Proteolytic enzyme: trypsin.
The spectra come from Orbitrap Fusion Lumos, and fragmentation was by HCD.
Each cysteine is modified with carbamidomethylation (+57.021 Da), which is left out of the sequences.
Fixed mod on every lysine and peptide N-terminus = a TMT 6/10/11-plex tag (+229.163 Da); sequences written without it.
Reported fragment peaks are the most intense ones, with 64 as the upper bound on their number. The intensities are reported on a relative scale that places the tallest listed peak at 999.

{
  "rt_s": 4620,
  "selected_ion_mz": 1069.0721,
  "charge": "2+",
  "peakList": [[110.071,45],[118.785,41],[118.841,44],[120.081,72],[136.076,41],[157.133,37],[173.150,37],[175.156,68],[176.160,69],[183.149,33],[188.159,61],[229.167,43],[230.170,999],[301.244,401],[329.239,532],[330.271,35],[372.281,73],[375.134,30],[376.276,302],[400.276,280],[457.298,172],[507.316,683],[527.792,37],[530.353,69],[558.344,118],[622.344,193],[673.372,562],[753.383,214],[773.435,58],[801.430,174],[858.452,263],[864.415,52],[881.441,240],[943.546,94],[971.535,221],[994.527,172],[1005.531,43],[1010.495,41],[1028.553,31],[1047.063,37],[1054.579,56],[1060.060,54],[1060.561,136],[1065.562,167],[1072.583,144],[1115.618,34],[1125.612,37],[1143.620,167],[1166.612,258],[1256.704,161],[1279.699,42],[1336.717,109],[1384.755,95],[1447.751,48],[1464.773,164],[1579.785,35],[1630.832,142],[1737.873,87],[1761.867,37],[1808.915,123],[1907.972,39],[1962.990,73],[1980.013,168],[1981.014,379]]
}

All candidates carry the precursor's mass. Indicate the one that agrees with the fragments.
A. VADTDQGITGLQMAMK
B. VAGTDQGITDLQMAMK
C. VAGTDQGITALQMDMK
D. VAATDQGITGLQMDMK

Option C. Count the b and y ions that match: 8 for A, 21 for B, 27 for C and 15 for D.

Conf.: confident
Assigned peaks: y1 (376.276), y2 (507.316), y3 (622.344), y4 (753.383), y5 (881.441), y6 (994.527), y7 (1065.562), y8 (1166.612), y9 (1279.699), y10 (1336.717), y11 (1464.773), y14 (1737.873), y15 (1808.915), b1 (329.239), b2 (400.276), b3 (457.298), b4 (558.344), b5 (673.372), b6 (801.430), b7 (858.452), b8 (971.535), b9 (1072.583), b10 (1143.620), b11 (1256.704), b12 (1384.755), b14 (1630.832), b15 (1761.867), y5-NH3 (864.415), y11-NH3 (1447.751), b9-H2O (1054.579), b10-H2O (1125.612), a1 (301.244), a2 (372.281), a4 (530.353), a6 (773.435), a8 (943.546), a10 (1115.618), prec-H2O(2+) (1060.060), prec-NH3(2+) (1060.561), int(QMD) (375.134), whole tag (230.170)